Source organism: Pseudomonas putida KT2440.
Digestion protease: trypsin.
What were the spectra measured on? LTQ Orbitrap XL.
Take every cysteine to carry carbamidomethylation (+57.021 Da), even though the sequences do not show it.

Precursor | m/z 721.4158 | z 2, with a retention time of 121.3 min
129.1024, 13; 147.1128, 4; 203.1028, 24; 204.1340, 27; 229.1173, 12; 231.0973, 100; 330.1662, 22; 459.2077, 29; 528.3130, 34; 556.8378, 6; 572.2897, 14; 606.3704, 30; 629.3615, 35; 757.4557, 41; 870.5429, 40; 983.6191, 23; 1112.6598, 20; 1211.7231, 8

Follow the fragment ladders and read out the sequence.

The 2+ precursor ion, m/z 721.4158, has neutral mass 1440.817 Da.

Reading from the C-terminal end, the y series starts at water plus a proton (19.018):
y1 147.1128: +128.0950 = K
y2 204.1340: +57.0212 = G
y(n) 528.3130: +324.1790 = an unresolved gap
y(n) 629.3615: +101.0485 = T
y(n) 757.4557: +128.0942 = K
y(n) 870.5429: +113.0872 = L/I
y(n) 983.6191: +113.0762 = L/I
y(n) 1112.6598: +129.0407 = E
y(n) 1211.7231: +99.0633 = V
Step from the final y ion to the whole peptide (MH+): 230.10 = a gap that fits E + T, or M + V (order open)

b ions: N-terminus first, starting mass one proton (1.007):
b2 231.0973: +230.0900 = a gap that fits E + T, or M + V (order open)
b3 330.1662: +99.0689 = V
b4 459.2077: +129.0415 = E
b5 572.2897: +113.0820 = L/I

Together the steps give [230.0900]VELLKT[324.1790]GK, with each open stretch written as its mass. I and L are not distinguished.

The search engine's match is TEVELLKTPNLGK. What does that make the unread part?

TE weighs 230.090, for the gap of 230.0900.
PNL weighs 324.180, for the gap of 324.1790.
Total: 1440.819 Da calculated, 1440.817 Da from the precursor.

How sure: 0.99
Peak identities: 129.10 is y1-H2O | 147.11 is y1 | 203.10 is a2 | 204.13 is y2 | 229.12 is internal EV | 231.10 is b2 | 330.17 is b3 | 459.21 is b4 | 528.31 is y5 | 556.84 is y10++ | 572.29 is b5 | 606.37 is y11++ | 629.36 is y6 | 757.46 is y7 | 870.54 is y8 | 983.62 is y9 | 1112.66 is y10 | 1211.72 is y11